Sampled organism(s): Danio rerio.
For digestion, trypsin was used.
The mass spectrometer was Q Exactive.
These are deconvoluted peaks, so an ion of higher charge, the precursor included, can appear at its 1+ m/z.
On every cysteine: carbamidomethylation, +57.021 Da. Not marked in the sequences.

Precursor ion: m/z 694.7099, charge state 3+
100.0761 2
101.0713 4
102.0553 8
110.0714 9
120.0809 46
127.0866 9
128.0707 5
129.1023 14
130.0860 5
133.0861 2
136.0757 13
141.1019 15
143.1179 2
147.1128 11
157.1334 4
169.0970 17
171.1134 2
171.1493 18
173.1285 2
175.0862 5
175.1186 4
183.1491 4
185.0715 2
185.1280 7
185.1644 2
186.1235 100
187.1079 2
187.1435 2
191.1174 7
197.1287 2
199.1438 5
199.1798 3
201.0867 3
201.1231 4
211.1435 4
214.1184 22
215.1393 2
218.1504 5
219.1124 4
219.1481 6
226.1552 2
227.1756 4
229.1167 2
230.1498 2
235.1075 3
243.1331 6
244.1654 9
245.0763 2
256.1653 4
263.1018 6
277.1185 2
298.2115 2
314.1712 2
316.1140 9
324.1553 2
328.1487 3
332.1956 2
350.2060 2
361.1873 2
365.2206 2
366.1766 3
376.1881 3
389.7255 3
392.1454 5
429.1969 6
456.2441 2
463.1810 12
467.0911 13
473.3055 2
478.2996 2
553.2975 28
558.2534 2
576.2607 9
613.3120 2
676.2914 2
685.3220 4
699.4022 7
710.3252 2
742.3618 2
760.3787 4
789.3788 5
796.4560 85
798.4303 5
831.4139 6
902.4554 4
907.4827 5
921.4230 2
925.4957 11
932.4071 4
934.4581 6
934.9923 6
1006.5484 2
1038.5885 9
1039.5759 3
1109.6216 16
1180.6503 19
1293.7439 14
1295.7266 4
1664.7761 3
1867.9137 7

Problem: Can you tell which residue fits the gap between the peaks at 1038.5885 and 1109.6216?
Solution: Gap: 71.0331 | Match: alanine (A) | Residue mass: 71.0371

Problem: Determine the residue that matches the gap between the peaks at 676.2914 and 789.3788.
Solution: It works out to 113.0874, which fits leucine or isoleucine (L/I) (residue mass 113.0841).

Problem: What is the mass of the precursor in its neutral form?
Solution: The value is 2081.108 Da, the product of (m/z − 1.00728) and 3.

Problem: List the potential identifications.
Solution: NVFDEAILAALEPPETKPK (prob. 99%)

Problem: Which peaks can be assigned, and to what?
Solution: a2 186.1235 | y7 796.4560 | imm F 120.0809 | int. PPETK 553.2975 | b2 214.1184 | y11 1180.6503 | y10 1109.6216 | y12 1293.7439 | y1-H2O 129.1023 | int. FDEA 463.1810 | y8 925.4957 | y1 147.1128 | y2 244.1654 | int. DEA 316.1140 | y9 1038.5885 | imm E 102.0553 | y6 699.4022 | int. AI 185.1280 | int. FD 263.1018 | y17++ 934.9923 | int. LE 243.1331 | int. DEAI 429.1969 | int. FDE 392.1454 | y8-H2O 907.4827 | y1-NH3 130.0860 | b7 789.3788 | int. AI-CO 157.1334 | int. LAA 256.1653 | b8 902.4554 | int. IL 227.1756 | int. EA 201.0867 | y7-H2O++ 389.7255 | int. FD-CO 235.1075 | int. IL-CO 199.1798 | int. PET 328.1487 | y4 473.3055 | y6++ 350.2060 | int. PETK 456.2441 | int. DE 245.0763 | int. EAI 314.1712 | y2-H2O 226.1552 | b3 361.1873 | int. LE-CO 215.1393 | int. AIL 298.2115 | int. TK 230.1498 | b6 676.2914 | int. EPP 324.1553

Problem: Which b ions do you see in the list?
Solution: b2, b3, b6, b7 and b8.

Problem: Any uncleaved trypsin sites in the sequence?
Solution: Missed cleavages: none.